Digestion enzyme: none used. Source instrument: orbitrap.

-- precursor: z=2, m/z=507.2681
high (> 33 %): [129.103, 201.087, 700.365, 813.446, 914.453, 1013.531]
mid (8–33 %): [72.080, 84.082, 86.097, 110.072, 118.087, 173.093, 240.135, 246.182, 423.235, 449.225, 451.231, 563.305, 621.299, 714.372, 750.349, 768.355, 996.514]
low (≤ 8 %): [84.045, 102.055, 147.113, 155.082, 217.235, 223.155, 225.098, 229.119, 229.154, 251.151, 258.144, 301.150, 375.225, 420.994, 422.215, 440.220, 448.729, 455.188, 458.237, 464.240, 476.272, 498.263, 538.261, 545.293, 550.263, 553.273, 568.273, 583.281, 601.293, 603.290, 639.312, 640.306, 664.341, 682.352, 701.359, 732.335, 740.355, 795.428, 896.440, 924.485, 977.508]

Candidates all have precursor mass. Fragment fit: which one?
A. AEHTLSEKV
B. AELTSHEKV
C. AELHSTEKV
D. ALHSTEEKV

Result: C, AELHSTEKV. Matched b and y ion counts: 9 for A, 10 for B, 13 for C and 7 for D.

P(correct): 0.99
Assignments:
1013.531	precursor
700.365	y6
201.087	b2
813.446	y7
768.355	b7
173.093	a2
110.072	Imm-H
84.082	Imm-K-NH3
72.080	Imm-V
563.305	y5
86.097	Imm-L/I
750.349	b7-H2O
246.182	y2
451.231	b4
240.135	internal EK-H2O
118.087	y1
621.299	b6-H2O
423.235	a4
682.352	y6-H2O
251.151	internal LH
538.261	b5
102.055	Imm-E
639.312	b6
455.188	internal HSTE
440.220	b8-NH3++
448.729	b8++
924.485	y8-H2O
476.272	y4
498.263	precursor-H2O++
223.155	internal LH-CO
225.098	internal HS
84.045	Imm-E-H2O
740.355	a7
229.154	y2-NH3
545.293	y5-H2O
258.144	internal EK
375.225	y3